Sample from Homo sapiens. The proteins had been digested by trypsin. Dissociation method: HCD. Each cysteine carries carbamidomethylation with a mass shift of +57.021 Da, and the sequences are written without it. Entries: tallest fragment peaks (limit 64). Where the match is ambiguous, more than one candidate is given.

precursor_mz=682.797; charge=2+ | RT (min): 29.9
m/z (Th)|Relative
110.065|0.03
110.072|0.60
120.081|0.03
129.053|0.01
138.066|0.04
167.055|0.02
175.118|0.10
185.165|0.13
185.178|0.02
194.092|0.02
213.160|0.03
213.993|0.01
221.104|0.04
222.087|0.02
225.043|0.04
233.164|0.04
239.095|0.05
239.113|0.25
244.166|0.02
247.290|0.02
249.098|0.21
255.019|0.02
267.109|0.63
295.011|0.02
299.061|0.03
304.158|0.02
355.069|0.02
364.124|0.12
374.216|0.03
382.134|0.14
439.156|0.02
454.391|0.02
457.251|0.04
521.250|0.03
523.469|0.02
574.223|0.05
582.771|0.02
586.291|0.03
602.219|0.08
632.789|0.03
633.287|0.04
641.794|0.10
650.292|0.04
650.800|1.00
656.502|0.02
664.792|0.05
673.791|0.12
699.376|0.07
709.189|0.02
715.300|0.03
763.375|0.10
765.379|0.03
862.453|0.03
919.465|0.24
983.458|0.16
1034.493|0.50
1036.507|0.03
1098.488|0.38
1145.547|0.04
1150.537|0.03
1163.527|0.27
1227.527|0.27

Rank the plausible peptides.
HEDGYLEM(+15.99)AQR, probability 99%

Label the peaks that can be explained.
ion	m/z
immonium H	110.072
y1	175.118
a2	239.113
b2-H2O	249.098
b2	267.109
b3-H2O	364.124
y3	374.216
b3	382.134
b4	439.156
y4-CH4SO	457.251
y4	521.250
a5	574.223
y5-CH4SO	586.291
b5	602.219
y5	650.292
precursor-CH4SO²⁺	650.800
precursor-H2O²⁺	673.791
y6-CH4SO	699.376
b6	715.300
y6	763.375
y8-CH4SO	919.465
y8	983.458
y9-CH4SO	1034.493
y9	1098.488
y10-CH4SO	1163.527
y10	1227.527